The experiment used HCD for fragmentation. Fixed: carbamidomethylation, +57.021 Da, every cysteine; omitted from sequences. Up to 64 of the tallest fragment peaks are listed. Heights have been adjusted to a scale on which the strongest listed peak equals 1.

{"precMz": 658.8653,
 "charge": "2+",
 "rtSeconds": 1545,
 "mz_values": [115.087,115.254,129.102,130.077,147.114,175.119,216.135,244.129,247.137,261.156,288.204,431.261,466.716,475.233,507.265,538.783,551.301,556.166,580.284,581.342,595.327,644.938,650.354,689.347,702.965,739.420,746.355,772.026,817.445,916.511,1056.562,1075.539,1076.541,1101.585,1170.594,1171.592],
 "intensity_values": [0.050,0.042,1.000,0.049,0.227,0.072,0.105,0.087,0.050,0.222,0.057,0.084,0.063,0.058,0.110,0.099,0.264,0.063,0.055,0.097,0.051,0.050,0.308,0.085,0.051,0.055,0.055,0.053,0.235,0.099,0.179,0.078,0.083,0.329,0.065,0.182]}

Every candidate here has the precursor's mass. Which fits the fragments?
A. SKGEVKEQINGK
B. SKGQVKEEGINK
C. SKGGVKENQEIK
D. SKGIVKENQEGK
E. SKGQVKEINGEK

B: SKGQVKEEGINK. Number of matched b and y ions: 6 for A, 11 for B, 5 for C, 5 for D and 8 for E.

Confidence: confident, 99%
Assigned peaks: 147.114 is y1, 261.156 is y2, 431.261 is y4, 689.347 is y6, 817.445 is y7, 916.511 is y8, 1101.585 is y10, 551.301 is y10²⁺, 216.135 is b2, 1056.562 is b10, 1170.594 is b11, 129.102 is y1-H2O, 244.129 is y2-NH3, 739.420 is b7-H2O, 650.354 is p-NH3²⁺